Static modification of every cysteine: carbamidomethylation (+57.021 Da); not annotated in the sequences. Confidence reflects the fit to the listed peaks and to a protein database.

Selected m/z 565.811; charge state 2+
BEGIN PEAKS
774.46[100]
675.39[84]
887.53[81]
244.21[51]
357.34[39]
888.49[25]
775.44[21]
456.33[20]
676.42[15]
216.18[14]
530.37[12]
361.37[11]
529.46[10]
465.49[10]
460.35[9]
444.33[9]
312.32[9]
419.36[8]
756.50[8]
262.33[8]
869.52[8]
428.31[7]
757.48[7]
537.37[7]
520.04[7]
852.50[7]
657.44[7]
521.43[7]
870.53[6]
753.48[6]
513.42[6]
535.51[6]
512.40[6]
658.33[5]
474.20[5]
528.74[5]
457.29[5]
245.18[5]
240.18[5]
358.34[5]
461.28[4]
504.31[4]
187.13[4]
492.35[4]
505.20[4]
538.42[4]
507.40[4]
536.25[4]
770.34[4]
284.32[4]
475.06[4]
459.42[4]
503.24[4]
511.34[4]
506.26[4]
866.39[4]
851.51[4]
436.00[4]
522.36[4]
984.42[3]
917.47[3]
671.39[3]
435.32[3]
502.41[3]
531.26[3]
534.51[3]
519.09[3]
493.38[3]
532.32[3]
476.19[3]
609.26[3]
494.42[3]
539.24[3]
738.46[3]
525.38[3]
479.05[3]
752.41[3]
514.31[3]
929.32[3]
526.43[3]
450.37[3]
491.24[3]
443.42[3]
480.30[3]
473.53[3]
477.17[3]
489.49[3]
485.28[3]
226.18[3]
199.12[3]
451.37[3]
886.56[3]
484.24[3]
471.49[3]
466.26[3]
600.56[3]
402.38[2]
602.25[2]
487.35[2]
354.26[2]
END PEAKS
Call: GWLVNTVVDK
How sure: 99%
Also possible: -
Calculated monoisotopic mass: 1129.6132 Da | Share of listed intensity explained: 62% | Bond coverage: 5 of 9 | Protein match: Long-chain-fatty-acid--CoA ligase (fadD-II, Q88EB6) | Protein positions: 162-171 | Species: Pseudomonas putida
Annotation:
| m/z | ion |
|---|---|
| 774.46 | y7+ |
| 675.39 | y6+ |
| 887.53 | y8+ |
| 244.21 | b2+ |
| 357.34 | b3+ |
| 888.49 | y8+ isotope |
| 775.44 | y7+ isotope |
| 456.33 | b4+ |
| 676.42 | y6+ isotope |
| 216.18 | a2+ |
| 361.37 | y3+ |
| 460.35 | y4+ |
| 444.33 | y8++ |
| 756.50 | y7-H2O+ |
| 428.31 | a4+ |
| 852.50 | b8-NH3+ |
| 657.44 | y6-H2O+ |
| 753.48 | b7-NH3+ |
| 457.29 | b4+ isotope |
| 358.34 | b3+ isotope |
| 851.51 | b8-H2O+ |
| 671.39 | b6+ |
| 226.18 | b2-H2O+ |

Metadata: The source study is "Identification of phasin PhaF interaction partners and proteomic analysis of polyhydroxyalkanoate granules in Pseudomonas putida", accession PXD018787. The sample originates from Pseudomonas putida KT2440. Protein digestion was performed with trypsin. Note that the data were acquired on LTQ Orbitrap Velos with CID fragmentation. The fragment scans are low resolution (about ±0.5 m/z).